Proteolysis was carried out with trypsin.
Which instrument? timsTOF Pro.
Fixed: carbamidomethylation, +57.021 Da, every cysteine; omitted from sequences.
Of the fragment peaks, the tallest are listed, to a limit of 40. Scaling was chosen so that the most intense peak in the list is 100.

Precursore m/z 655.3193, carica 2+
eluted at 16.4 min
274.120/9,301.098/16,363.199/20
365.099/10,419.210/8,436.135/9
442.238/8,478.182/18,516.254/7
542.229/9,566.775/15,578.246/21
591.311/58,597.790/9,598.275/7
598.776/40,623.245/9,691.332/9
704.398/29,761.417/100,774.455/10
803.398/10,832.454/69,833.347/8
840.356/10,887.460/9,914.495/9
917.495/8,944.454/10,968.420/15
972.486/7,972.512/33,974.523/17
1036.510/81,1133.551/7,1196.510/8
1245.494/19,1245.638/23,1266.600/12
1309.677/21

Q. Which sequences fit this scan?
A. ICGM[Oxidation]AGILDTSR, probability 99%

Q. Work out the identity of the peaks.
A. y3 (363.199), y5 (591.311), y6 (704.398), y7 (761.417), y8 (832.454), y10 (1036.510), y11^2+ (598.776), b2 (274.120), b4 (478.182), y10-CH4SO (972.512), y11-CH4SO^2+ (566.775), int. CGM[Oxidation]A (436.135)

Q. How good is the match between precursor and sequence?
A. The calculated m/z comes out at 655.3156, for an error of +5.7 ppm.

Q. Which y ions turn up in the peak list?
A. y3, y5, y6, y7, y8, y10 and y11.

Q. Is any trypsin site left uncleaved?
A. Zero missed sites.